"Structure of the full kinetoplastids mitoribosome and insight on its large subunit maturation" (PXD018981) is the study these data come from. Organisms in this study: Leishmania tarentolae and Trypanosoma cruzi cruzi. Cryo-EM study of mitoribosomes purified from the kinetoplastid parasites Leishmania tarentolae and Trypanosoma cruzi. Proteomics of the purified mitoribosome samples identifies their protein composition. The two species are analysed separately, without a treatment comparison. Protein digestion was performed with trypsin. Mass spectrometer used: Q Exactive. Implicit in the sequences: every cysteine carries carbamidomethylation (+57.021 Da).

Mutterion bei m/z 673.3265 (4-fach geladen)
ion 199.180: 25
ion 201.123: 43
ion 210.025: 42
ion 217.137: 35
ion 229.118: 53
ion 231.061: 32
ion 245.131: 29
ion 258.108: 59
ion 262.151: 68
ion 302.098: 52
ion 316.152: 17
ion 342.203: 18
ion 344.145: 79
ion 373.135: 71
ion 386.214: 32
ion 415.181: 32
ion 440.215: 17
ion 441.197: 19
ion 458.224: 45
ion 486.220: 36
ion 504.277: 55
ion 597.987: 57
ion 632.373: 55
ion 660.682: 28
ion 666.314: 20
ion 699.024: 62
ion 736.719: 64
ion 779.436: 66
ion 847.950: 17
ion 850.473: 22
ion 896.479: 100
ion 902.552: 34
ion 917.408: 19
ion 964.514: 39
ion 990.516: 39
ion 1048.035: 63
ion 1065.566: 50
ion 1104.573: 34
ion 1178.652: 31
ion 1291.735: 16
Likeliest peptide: MIMPSLETLQQSPEMM[+15.9949]AQNKPGGR (very low); alternatively MIMPSLETLQQSPEM[+15.9949]MAQNKPGGR (very low)
The fragments leave the site open.
Ions assigned (best match):
386.214	y4
666.314	y12^2
245.131	b2
217.137	a2
Another precursor seems to contribute: AADDLLDSTPHEHLLTNAFKLESR (4+, m/z 674.09): b3 258.108, y2 262.151, b4 373.135, b5 486.220, y4 504.277, y5 632.373, y6 779.436, y7 850.473, y9 1065.566, y10 1178.652, y11 1291.735